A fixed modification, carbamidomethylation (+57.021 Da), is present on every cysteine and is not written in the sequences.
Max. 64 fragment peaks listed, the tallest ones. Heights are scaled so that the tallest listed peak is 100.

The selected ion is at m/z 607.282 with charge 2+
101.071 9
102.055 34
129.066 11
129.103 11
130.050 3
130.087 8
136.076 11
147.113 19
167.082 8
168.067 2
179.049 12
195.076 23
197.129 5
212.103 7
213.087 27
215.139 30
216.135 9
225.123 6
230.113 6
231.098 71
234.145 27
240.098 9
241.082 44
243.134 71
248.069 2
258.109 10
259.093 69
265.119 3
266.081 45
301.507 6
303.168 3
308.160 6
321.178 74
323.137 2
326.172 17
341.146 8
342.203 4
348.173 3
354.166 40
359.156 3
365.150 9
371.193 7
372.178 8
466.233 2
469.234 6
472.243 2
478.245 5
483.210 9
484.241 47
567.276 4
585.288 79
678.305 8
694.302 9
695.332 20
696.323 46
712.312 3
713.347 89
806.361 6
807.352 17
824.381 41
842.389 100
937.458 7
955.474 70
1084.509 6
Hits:
* EELEQTYSSK [firm, 99%]
PTMs: none
Calculated mass: 1212.5510 Da
Protein match: Lamin-B1 (LMNB1, P14731)
Location: 261-270
Taxon: Gallus gallus
Observed mass: 1212.549 Da
Residues whose order the peaks leave open: none
Peak annotations: 101.071 (immonium Q); 102.055 (a1); 129.103 (y1-H2O); 130.087 (y1-NH3); 136.076 (immonium Y); 147.113 (y1); 212.103 (QT-H2O internal); 215.139 (EL-CO internal); 216.135 (y2-H2O); 225.123 (EL-H2O internal); 230.113 (QT internal); 231.098 (a2); 234.145 (y2); 240.098 (EQ-H2O internal); 241.082 (b2-H2O); 243.134 (EL internal); 258.109 (EQ internal); 259.093 (b2); 265.119 (TY internal); 303.168 (y3-H2O); 321.178 (y3); 341.146 (EQT-H2O internal); 348.173 (y6-H2O^2); 354.166 (b3-H2O); 359.156 (EQT internal); 371.193 (LEQ internal); 372.178 (b3); 466.233 (y4-H2O); 469.234 (y8-H2O^2); 472.243 (LEQT internal); 478.245 (y8^2); 483.210 (b4-H2O); 484.241 (y4); 567.276 (y5-H2O); 585.288 (y5); 695.332 (y6-H2O); 696.323 (y6-NH3); 712.312 (b6-H2O); 713.347 (y6); 824.381 (y7-H2O); 842.389 (y7); 937.458 (y8-H2O); 955.474 (y8); 1084.509 (y9)

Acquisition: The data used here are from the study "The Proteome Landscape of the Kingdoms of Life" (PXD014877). Recorded for this sample: organism: Gallus gallus; fraction: high-pH fraction 7. Digestion of the proteins employed trypsin. Note that the data were acquired on Q Exactive with HCD fragmentation.